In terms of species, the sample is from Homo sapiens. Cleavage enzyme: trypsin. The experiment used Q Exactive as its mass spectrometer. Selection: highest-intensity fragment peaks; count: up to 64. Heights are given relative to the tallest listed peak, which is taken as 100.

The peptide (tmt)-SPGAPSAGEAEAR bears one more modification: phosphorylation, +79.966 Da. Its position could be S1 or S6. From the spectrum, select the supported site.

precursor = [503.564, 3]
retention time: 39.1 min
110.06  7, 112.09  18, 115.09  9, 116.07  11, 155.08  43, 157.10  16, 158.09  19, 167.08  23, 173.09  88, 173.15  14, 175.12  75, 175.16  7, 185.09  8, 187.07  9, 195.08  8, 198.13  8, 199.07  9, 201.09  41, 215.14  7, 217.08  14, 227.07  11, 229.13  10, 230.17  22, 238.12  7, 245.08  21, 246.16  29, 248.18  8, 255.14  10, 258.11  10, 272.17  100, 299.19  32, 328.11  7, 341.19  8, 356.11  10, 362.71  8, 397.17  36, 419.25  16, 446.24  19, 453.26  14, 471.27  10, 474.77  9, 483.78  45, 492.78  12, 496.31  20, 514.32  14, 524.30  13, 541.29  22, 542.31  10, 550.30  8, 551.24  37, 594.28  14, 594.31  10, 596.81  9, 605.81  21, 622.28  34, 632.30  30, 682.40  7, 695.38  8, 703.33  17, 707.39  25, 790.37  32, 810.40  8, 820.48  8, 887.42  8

The site turns out to be S1: (tmt)-S(ph)PGAPSAGEAEAR. For b1 at 397.17, b3 at 551.24 and b4 at 622.28, S1 gives a match and placement on S6 gives none.

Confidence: 0.90
Interpreted peaks: 175.12 = y1; 246.16 = y2; 446.24 = y4; 632.30 = y6; 703.33 = y7; 790.37 = y8; 887.42 = y9; 397.17 = b1; 551.24 = b3; 622.28 = b4; 158.09 = y1-17; 229.13 = y2-17; 453.26 = b3-98; 524.30 = b4-98; 594.28 = a4; 258.11 = int. AGE; 112.09 = imm(R-17); 230.17 = whole tag